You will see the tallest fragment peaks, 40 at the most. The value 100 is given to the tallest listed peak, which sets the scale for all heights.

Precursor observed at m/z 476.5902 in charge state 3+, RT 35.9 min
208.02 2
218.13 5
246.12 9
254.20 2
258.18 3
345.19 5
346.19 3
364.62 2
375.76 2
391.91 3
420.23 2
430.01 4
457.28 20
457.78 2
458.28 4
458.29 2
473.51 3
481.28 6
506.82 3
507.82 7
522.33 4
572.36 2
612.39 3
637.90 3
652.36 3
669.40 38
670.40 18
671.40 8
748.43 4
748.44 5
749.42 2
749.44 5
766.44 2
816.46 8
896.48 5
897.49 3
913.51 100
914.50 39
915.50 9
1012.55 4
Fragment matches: {"y7²⁺": 457.28, "b6": 612.39, "y5-NH3": 652.36, "y5": 669.40, "y5 isotope": 670.40, "y6": 816.46, "y7-NH3": 896.48, "y7-NH3 isotope": 897.49, "y7": 913.51, "y7 isotope": 914.50}
Sequence: AVNMVPFPRLHF, 90%
Chemical formula: C68H102N18O14S; Mass error: -3.9 ppm; Intensity explained: 67%; Backbone bonds with an ion: 3 of 11; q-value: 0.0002; Observed mass: 1426.749 Da; Order taken from the database: A1-V5, P8-F12

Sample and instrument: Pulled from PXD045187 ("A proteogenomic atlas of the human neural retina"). Sample from Homo sapiens. Sample details: material: neural retina; clinical group: healthy (no visual impairment). The enzyme used for digestion was chymotrypsin. MS used: timsTOF Pro 2. MS2 resolution: low (0.5 m/z tolerance).